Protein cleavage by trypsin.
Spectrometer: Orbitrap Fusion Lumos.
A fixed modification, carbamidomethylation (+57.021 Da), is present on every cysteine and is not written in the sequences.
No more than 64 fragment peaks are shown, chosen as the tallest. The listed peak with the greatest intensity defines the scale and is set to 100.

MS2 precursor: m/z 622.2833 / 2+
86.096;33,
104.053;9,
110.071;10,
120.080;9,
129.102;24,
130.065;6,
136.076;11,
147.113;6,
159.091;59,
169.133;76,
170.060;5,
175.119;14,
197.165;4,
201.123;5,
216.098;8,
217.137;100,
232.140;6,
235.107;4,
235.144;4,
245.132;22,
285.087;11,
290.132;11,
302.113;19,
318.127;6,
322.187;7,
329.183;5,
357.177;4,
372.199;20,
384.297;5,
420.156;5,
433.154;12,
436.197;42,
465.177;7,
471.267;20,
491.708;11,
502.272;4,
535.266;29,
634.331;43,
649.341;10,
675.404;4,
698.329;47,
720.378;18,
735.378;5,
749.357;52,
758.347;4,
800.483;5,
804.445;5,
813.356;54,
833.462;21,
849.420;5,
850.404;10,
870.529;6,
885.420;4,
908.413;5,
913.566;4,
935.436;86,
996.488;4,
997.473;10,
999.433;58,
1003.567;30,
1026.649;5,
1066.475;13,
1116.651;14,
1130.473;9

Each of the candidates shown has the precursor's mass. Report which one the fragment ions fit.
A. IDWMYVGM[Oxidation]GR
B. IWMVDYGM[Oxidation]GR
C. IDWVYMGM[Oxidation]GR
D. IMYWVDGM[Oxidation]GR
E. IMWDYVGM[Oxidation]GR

E, IMWDYVGM[Oxidation]GR. Matched b and y ion counts: 6 for A, 5 for B, 4 for C, 6 for D and 9 for E.

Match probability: 99%
Interpreted peaks: imm L/I (86.096) | imm M (104.053) | imm Y (136.076) | imm W (159.091) | y1 (175.119) | a2 (217.137) | y2 (232.140) | b2 (245.132) | internal MW-CO (290.132) | internal WD (302.113) | internal MW (318.127) | y4-CH4SO (372.199) | internal MWD (433.154) | y4 (436.197) | internal WDY (465.177) | y5-CH4SO (471.267) | y8-NH3++ (491.708) | y5 (535.266) | y6-CH4SO (634.331) | y6 (698.329) | y7-CH4SO (749.357) | y7 (813.356) | y8-CH4SO (935.436) | y8 (999.433) | y9-CH4SO (1066.475) | y9 (1130.473)
Probably mixed in: KLGILAFGNVGR, 2+, precursor 622.88. Ions: y5 (502.272) | y6 (649.341) | y7 (720.378) | y8 (833.462) | y10 (1003.567) | y11 (1116.651)